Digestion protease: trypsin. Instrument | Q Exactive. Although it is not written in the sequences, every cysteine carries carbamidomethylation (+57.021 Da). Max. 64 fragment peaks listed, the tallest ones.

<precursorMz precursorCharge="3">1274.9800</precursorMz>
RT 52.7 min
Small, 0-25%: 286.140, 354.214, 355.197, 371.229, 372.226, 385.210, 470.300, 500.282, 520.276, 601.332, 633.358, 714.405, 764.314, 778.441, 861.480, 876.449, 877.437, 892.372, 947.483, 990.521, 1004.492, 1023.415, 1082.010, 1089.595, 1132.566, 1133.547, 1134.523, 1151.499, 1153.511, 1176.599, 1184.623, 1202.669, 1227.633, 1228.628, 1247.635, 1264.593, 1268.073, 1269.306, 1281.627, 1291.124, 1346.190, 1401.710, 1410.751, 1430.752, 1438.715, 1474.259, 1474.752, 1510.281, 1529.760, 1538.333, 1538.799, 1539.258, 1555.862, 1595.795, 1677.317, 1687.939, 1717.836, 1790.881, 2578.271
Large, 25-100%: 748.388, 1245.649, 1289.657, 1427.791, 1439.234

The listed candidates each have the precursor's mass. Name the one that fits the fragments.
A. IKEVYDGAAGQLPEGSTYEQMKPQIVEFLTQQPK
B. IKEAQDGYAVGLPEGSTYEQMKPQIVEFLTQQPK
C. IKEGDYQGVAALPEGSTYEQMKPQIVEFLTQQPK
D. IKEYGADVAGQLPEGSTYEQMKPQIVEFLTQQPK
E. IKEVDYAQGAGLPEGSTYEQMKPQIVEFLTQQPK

(A)
Compare the matched b and y ions: 29 for A, 19 for B, 19 for C, 24 for D and 25 for E.

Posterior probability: 99%
Peak assignments: 1427.791 y12; 1289.657 y22^2+; 1245.649 b12; 748.388 b6; 1474.752 y26^2+ 13C; 1132.566 b11; 1346.190 y23^2+; 947.483 b9; 371.229 b3; 1438.715 y25^2+; 876.449 b8; 1089.595 y9; 1555.862 y13; 1677.317 y30^2+; 601.332 y5; 355.197 y3-NH3; 1474.259 y26^2+; 714.405 y6; 470.300 b4; 990.521 y8; 861.480 y7; 372.226 y3; 1595.795 y29^2+; 1269.306 precursor-NH3^3+; 2578.271 y22; 500.282 y4; 1176.599 y20^2+; 354.214 y3-H2O; 1228.628 b12-NH3; 633.358 b5; 1004.492 b10; 778.441 y13^2+; 1410.751 y12-NH3; 520.276 internal KEVY; 1227.633 b12-H2O; 1529.760 y28-NH3^2+; 1717.836 b31-NH3^2+; 1134.523 b21^2+; 1202.669 y10; 1401.710 y24-NH3^2+